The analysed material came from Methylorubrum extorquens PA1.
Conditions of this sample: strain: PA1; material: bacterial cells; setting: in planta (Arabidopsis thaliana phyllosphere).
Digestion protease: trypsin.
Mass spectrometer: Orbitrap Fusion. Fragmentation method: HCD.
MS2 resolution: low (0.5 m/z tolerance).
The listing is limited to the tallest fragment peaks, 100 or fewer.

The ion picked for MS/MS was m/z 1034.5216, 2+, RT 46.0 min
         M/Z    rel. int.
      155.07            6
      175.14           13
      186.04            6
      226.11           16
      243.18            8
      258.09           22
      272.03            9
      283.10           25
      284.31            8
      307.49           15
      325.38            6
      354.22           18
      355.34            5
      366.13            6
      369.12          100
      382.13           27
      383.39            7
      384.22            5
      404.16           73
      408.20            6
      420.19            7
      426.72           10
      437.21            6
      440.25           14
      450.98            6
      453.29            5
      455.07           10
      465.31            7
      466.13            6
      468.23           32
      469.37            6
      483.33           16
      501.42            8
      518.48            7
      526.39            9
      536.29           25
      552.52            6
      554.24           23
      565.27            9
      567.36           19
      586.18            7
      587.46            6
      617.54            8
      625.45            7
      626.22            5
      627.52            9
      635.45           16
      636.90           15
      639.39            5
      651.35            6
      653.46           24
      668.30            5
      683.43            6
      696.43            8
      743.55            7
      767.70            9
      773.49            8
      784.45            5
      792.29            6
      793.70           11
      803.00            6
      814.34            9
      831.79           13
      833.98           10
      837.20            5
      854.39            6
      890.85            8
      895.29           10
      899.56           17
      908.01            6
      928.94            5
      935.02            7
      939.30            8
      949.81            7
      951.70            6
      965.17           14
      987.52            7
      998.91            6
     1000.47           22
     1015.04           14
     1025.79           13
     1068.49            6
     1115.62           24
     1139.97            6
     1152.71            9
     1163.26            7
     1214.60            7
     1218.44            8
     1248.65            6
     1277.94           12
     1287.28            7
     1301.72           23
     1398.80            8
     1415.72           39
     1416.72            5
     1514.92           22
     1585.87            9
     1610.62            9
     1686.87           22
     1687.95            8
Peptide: GPQVTAVNSVDTSTAEAAPPR (prob. 0.99)
PTMs: none; Molecular formula: C86H142N26O33; Calculated mass: 2067.0233 Da; Precursor mass error: +2.6 ppm; Cleavages seen: 15 of 20; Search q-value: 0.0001; Measured neutral mass: 2067.029 Da; Stretches of unproven order: G1-P2, S13-A17
Fragment annotation: 175.14 [y1], 272.03 [y2], 369.12 [y3], 440.25 [y4], 899.56 [y9], 1000.47 [y10], 1115.62 [y11], 1214.60 [y12], 1301.72 [y13], 651.35 [y13++], 1415.72 [y14], 1514.92 [y15], 1585.87 [y16], 793.70 [y16++], 1686.87 [y17], 155.07 [b2], 283.10 [b3], 382.13 [b4], 483.33 [b5], 554.24 [b6], 653.46 [b7], 854.39 [b9], 1068.49 [b11], 1398.80 [y14-NH3], 465.31 [b5-H2O], 536.29 [b6-H2O], 635.45 [b7-H2O], 1152.71 [b12-NH3], 354.22 [a4], 526.39 [a6], 625.45 [a7], 1025.79 [parent-H2O++], 1416.72 [y14 isotope], 1687.95 [y17 isotope]